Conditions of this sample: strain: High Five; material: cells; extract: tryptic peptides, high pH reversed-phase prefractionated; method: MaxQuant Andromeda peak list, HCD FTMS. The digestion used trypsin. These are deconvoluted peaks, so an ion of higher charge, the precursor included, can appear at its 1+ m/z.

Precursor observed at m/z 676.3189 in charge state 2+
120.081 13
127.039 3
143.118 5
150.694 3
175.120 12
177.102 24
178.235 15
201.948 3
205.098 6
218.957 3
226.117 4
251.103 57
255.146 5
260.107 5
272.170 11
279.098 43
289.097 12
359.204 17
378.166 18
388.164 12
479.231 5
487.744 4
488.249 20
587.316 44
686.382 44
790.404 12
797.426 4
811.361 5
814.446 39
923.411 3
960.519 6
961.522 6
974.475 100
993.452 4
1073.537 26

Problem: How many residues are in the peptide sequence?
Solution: Residues: 11.

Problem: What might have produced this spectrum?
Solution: DYVC[+57.0215]QVVESPR
Certainty: 99%

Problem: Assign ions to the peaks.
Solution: 175.120 is y1, 251.103 is a2, 255.146 is y2-NH3, 260.107 is internal VC[+57.0215], 272.170 is y2, 279.098 is b2, 289.097 is internal C[+57.0215]Q, 359.204 is y3, 378.166 is b3, 388.164 is internal VC[+57.0215]Q, 479.231 is y8-NH3++, 487.744 is y8++, 488.249 is y4, 587.316 is y5, 686.382 is y6, 797.426 is y7-NH3, 814.446 is y7, 974.475 is y8, 993.452 is b8, 1073.537 is y9

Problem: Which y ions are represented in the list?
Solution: y1, y2, y3, y4, y5, y6, y7, y8 and y9.

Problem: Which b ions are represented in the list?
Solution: b2, b3 and b8.